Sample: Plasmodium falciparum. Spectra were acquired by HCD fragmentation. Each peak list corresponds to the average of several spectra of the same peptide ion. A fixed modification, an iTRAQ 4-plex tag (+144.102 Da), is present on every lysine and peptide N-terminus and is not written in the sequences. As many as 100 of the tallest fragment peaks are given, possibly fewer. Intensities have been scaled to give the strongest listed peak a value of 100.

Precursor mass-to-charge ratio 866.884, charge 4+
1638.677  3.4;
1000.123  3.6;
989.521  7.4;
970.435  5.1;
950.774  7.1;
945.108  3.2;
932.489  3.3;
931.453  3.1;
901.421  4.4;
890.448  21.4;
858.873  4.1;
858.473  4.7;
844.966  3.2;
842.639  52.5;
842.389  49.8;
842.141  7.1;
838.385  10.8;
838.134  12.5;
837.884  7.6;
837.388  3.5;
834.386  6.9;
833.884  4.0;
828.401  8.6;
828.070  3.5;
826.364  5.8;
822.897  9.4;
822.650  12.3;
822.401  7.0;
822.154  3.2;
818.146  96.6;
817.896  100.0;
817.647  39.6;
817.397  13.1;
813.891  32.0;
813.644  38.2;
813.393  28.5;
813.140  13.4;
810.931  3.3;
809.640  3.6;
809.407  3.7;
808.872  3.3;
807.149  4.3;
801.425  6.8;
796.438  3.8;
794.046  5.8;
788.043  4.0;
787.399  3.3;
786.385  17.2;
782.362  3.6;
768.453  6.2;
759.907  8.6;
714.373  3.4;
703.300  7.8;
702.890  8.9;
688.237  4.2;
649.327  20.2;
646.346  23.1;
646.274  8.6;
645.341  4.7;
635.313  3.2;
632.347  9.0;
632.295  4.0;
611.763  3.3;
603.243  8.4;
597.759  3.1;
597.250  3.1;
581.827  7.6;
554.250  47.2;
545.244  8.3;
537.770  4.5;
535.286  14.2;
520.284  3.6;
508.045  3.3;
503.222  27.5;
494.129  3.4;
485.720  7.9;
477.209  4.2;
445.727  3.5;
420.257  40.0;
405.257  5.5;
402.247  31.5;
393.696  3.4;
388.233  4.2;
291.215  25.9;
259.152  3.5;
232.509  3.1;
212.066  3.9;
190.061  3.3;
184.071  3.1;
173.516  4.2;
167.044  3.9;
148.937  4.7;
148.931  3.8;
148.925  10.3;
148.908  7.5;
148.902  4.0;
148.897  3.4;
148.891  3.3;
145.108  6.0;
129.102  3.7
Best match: NEDKDKEINTIMNS[Phospho]DHS[Phospho]DHNDEK
Confidence: low
Competing matches: NEDKDKEINT[Phospho]IMNSDHS[Phospho]DHNDEK (low)
Localization is not certain.
Peak identities (first sequence): 145.108 is whole tag, 259.152 is b1, 291.215 is y1, 393.696 is y5(2+), 402.247 is y2-H2O, 420.257 is y2, 445.727 is b5(2+), 485.720 is y7-H3PO4(2+), 503.222 is b3, 535.286 is y3, 554.250 is y8-H3PO4(2+), 581.827 is b6(2+), 603.243 is y8(2+), 611.763 is y9-H3PO4(2+), 632.295 is y4-NH3, 646.346 is b7(2+), 649.327 is y4, 702.890 is b8(2+), 759.907 is b9(2+), 786.385 is y5, 787.399 is y5+i, 801.425 is b10-H2O(2+), 842.389 is precursor-H3PO4(4+), 842.639 is precursor-H3PO4(4+)+i, 858.473 is b11-NH3(2+), 890.448 is b5, 901.421 is y6, 932.489 is b12(2+), 970.435 is y7-H3PO4, 989.521 is b13(2+)